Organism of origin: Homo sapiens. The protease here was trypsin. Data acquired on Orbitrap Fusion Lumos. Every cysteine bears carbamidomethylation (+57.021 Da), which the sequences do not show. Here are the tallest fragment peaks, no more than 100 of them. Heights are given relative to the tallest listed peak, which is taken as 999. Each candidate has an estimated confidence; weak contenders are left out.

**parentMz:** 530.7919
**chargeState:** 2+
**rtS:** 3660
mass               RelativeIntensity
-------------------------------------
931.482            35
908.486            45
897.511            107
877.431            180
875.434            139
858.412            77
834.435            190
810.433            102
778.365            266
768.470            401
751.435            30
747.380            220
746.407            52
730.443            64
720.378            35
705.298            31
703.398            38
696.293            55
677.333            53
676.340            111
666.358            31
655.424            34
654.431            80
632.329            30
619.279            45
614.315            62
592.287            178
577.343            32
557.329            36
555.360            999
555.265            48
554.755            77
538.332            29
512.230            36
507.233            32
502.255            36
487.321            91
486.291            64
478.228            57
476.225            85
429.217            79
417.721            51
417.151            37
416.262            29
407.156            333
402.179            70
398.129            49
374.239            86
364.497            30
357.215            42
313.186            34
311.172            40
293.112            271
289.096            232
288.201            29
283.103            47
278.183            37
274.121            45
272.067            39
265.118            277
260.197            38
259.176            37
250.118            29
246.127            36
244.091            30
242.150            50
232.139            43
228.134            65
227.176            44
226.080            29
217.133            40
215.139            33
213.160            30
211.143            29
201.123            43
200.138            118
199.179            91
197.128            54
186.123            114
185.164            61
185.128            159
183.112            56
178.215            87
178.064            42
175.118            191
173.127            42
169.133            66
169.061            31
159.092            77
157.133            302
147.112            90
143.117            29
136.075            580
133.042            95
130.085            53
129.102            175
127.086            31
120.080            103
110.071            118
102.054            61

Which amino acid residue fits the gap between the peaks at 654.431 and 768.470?
The residue matching the gap of 114.039 is asparagine (N), residue mass 114.043.

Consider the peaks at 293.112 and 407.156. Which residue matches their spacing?
Observed 114.044, residue mass 114.043, matched to asparagine (N).

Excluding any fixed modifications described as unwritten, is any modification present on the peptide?
Modifications to report: none.

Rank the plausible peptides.
  YENVPLIGR, probability 99%

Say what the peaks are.
175.118 → y1
232.139 → y2
555.360 → y5
278.183 → y5++
654.431 → y6
768.470 → y7
897.511 → y8
293.112 → b2
407.156 → b3
538.332 → y5-NH3
751.435 → y7-NH3
265.118 → a2
311.172 → internal NVP
102.054 → immonium E
136.075 → immonium Y
Probably mixed in: ALQASLWDR, charge 2, m/z 530.28; its peaks: b2 185.128, b3 313.186, y3 476.225, y5 676.340, y6 747.380, y7 875.434